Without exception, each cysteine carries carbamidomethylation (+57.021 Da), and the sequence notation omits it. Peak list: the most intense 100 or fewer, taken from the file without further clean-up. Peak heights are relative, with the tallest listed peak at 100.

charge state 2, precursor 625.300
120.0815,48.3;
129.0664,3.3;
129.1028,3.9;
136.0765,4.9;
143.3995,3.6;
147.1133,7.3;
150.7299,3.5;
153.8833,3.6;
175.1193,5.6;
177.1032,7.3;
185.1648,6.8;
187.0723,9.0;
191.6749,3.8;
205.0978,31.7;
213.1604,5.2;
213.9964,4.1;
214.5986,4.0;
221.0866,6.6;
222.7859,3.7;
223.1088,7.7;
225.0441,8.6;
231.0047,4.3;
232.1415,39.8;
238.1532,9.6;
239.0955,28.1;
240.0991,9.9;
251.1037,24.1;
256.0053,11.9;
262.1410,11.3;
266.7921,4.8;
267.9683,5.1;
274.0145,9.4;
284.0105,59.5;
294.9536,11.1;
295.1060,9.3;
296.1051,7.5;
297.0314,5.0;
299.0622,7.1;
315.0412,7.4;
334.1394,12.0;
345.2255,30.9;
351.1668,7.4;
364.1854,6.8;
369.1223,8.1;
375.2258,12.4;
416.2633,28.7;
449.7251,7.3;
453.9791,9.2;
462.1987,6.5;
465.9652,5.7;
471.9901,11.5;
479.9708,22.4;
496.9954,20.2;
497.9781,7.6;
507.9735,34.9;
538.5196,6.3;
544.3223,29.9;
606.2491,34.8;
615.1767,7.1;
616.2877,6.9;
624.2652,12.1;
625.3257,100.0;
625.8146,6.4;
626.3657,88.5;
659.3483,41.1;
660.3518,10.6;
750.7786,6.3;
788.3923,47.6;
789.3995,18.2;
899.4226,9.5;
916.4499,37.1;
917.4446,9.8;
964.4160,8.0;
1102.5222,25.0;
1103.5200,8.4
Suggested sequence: FGEQEDQALGR
ID confidence: 99%
Modified residues: none
Calculated mass: 1248.5735 Da
Share of listed intensity explained: 39%
Bond coverage: 10 of 10
Protein's organism: Homo sapiens
Precursor neutral mass: 1248.585 Da
Order taken from the database: none
Peak labels:
  120.0815 immonium F
  175.1193 y1
  177.1032 a2
  187.0723 int(GE)
  205.0978 b2
  232.1415 y2
  334.1394 b3
  345.2255 y3
  416.2633 y4
  449.7251 y8-H2O²⁺
  462.1987 b4
  544.3223 y5
  616.2877 precursor-H2O²⁺
  659.3483 y6
  660.3518 y6+i
  788.3923 y7
  789.3995 y7+i
  899.4226 y8-NH3
  916.4499 y8
  1102.5222 y10
  1103.5200 y10+i

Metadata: Sampled organism(s): Homo sapiens. Fragmentation was done with HCD.